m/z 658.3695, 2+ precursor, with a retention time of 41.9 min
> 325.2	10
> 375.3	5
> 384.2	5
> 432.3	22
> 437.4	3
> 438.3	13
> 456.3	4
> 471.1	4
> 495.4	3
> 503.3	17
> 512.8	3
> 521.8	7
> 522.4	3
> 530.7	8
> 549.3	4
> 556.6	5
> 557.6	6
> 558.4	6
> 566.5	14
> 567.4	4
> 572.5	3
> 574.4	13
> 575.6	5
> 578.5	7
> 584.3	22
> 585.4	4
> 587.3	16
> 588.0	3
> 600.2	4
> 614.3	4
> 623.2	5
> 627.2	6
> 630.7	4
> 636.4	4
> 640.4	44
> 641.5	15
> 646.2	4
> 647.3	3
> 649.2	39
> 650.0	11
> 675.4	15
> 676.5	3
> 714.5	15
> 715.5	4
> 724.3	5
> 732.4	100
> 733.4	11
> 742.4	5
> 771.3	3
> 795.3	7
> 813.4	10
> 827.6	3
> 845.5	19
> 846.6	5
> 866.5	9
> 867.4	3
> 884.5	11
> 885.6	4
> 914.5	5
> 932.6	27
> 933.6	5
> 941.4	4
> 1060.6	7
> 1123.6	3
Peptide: AALQSIGTAAGSLR
Match confidence: near certain
PTMs: none
Chemical formula: C55H98N18O19
Theoretical neutral mass: 1314.7256 Da
Mass error: -0.8 ppm
Share of listed intensity explained: 66%
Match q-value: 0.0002
Observed mass: 1314.724 Da
Order not shown by the fragments: S12-R14
Ion assignments:
> 325.2	10 "?"
> 375.3	5 "y3"
> 384.2	5 "b4"
> 432.3	22 "y4"
> 437.4	3 "?"
> 438.3	13 "?"
> 456.3	4 "?"
> 471.1	4 "?"
> 495.4	3 "?"
> 503.3	17 "y5"
> 512.8	3 "?"
> 521.8	7 "?"
> 522.4	3 "?"
> 530.7	8 "?"
> 549.3	4 "?"
> 556.6	5 "?"
> 557.6	6 "?"
> 558.4	6 "?"
> 566.5	14 "b6-H2O"
> 567.4	4 "?"
> 572.5	3 "?"
> 574.4	13 "y6"
> 575.6	5 "y6 13C"
> 578.5	7 "?"
> 584.3	22 "b6"
> 585.4	4 "b6 13C"
> 587.3	16 "y12++"
> 588.0	3 "?"
> 600.2	4 "?"
> 614.3	4 "?"
> 623.2	5 "?"
> 627.2	6 "?"
> 630.7	4 "?"
> 636.4	4 "?"
> 640.4	44 "?"
> 641.5	15 "?"
> 646.2	4 "?"
> 647.3	3 "?"
> 649.2	39 "prec-H2O++"
> 650.0	11 "?"
> 675.4	15 "y7"
> 676.5	3 "y7 13C"
> 714.5	15 "y8-H2O or a8"
> 715.5	4 "?"
> 724.3	5 "?"
> 732.4	100 "y8"
> 733.4	11 "y8 13C"
> 742.4	5 "b8"
> 771.3	3 "?"
> 795.3	7 "?"
> 813.4	10 "b9"
> 827.6	3 "y9-H2O"
> 845.5	19 "y9"
> 846.6	5 "y9 13C"
> 866.5	9 "b10-H2O"
> 867.4	3 "?"
> 884.5	11 "b10"
> 885.6	4 "b10 13C"
> 914.5	5 "y10-H2O"
> 932.6	27 "y10"
> 933.6	5 "y10 13C"
> 941.4	4 "b11"
> 1060.6	7 "y11"
> 1123.6	3 "b13-H2O"

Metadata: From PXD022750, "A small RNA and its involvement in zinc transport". Organism(s): Haloferax volcanii. The sample: strain: H66; genotype: wild type; material: cells; extract: cytosolic fraction; medium: Hv-Ca medium with uracil; time: exponential phase (OD650 0.6-0.74). Proteins were proteolysed with trypsin. Instrument and fragmentation method: LTQ Orbitrap Velos, CID. Fragment masses are of low resolution, good to about 0.5 m/z.